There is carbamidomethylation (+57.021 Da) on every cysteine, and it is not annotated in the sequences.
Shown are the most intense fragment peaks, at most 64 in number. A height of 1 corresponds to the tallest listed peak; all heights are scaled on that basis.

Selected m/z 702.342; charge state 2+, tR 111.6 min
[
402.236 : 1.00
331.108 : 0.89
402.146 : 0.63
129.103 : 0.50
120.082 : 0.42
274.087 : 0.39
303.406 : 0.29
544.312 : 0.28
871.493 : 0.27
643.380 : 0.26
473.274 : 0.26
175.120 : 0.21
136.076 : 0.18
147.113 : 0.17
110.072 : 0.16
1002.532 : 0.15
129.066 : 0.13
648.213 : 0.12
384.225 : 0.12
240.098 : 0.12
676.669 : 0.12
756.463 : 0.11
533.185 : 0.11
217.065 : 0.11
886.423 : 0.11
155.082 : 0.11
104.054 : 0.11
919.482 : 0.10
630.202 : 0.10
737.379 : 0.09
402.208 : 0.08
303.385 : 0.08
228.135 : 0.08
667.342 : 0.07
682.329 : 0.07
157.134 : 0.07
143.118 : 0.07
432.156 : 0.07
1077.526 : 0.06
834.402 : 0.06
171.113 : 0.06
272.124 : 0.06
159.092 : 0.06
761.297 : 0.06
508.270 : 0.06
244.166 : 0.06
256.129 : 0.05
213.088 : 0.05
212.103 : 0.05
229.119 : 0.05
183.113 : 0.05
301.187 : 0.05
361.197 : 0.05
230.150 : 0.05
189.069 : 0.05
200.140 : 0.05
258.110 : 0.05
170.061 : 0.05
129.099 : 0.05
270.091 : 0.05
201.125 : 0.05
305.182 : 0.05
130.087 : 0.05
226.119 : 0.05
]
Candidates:
1) (fo)-GMGGAMDLVAAPGTK (high)
Molecular formula: C58H98N16O20S2; Backbone bonds with an ion: 12 of 14
Identified fragments:
y4+	402.236
b4+	331.108
b5+	402.146
y1-H2O+	129.103
b3+	274.087
y6+	544.312
y9+	871.493
y7+	643.380
y5+	473.274
y1+	147.113
y10+	1002.532
internal GA	129.066
b7+	648.213
y4-H2O+	384.225
y8+	756.463
b6+	533.185
b2+	217.065
internal PG	155.082
imm M	104.054
b7-H2O+	630.202
internal VA-CO	143.118
internal VA	171.113
b8+	761.297
internal PGT	256.129
internal DL	229.119
y2-H2O+	230.150
a2+	189.069
internal DL-CO	201.125
y3+	305.182
y1-NH3+	130.087
internal APG	226.119

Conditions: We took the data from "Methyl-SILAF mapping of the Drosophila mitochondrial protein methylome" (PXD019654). In terms of species, the sample is from Drosophila melanogaster. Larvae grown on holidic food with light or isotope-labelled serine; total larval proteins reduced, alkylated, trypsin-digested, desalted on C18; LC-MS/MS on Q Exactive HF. Peptides were produced with trypsin as the protease. Fragmentation technique: HCD.